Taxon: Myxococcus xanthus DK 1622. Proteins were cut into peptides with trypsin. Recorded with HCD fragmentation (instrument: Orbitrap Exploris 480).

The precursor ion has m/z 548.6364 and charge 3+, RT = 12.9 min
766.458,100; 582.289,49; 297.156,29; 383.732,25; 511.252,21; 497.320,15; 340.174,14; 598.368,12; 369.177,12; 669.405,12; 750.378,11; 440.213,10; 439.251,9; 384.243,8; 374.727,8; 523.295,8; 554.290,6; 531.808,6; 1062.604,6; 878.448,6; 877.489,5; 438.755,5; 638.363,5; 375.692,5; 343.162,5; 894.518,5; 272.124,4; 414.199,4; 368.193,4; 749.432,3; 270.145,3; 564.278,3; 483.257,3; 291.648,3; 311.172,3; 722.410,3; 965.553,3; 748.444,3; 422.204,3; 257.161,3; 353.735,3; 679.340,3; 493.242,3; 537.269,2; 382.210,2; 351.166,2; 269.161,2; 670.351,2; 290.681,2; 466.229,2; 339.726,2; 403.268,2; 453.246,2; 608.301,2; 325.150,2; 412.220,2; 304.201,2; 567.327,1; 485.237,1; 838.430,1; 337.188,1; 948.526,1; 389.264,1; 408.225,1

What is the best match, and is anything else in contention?
PAAEAAAPAQPATPRPK
How sure: 99%

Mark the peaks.
270.145 (internal-PAT), 272.124 (internal-AAE), 290.681 (y5-H2O++), 297.156 (internal-PAQ), 311.172 (internal-AAAP), 343.162 (internal-AAEA), 351.166 (b4-H2O), 368.193 (internal-APAQ), 369.177 (b4), 374.727 (y7-H2O++), 383.732 (y7++), 412.220 (a5), 422.204 (b5-H2O), 438.755 (y8-H2O++), 439.251 (y8-NH3++), 440.213 (b5), 483.257 (a6), 493.242 (b6-H2O), 497.320 (y4), 511.252 (b6), 523.295 (y10-NH3++), 531.808 (y10++), 554.290 (a7), 564.278 (b7-H2O), 567.327 (y11++), 582.289 (b7), 598.368 (y5), 638.363 (y13++), 669.405 (y6), 679.340 (b8), 748.444 (y7-H2O), 749.432 (y7-NH3), 750.378 (b9), 766.458 (y7), 877.489 (y8-NH3), 894.518 (y8), 948.526 (y9-NH3), 965.553 (y9), 1062.604 (y10)

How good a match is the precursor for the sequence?
The calculated m/z equals 548.6336; accordingly, the error equals +5.0 ppm.